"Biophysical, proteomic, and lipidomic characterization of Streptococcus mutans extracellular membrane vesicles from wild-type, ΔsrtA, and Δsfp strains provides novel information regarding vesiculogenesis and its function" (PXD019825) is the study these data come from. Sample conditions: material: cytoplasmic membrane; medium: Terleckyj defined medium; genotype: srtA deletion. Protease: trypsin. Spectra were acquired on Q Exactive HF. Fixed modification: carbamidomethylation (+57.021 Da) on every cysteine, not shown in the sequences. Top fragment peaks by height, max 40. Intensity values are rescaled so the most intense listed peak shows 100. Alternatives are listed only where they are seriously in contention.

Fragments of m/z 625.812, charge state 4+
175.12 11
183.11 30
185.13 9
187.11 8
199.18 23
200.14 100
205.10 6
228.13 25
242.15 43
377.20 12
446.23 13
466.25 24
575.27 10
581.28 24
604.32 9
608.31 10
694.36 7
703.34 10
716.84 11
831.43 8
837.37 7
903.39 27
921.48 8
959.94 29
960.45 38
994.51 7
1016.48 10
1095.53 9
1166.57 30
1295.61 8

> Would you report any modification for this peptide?
No modification to report.

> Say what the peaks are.
175.12 (y1), 446.23 (y4), 703.34 (y6), 831.43 (y7), 994.51 (y8), 1095.53 (y9), 1166.57 (y10), 1295.61 (y11), 716.84 (y12²⁺), 903.39 (y15²⁺), 959.94 (y16²⁺), 1016.48 (y17²⁺), 228.13 (b2), 837.37 (y14-NH3²⁺), 694.36 (b13-H2O²⁺), 200.14 (a2), 185.13 (internal AI), 242.15 (internal IGA), 960.45 (y16²⁺ 13C)

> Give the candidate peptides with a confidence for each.
1) NIGAIIIDEEHEATYKQESSPR, near certain

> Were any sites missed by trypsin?
Missed sites: 1, after K16.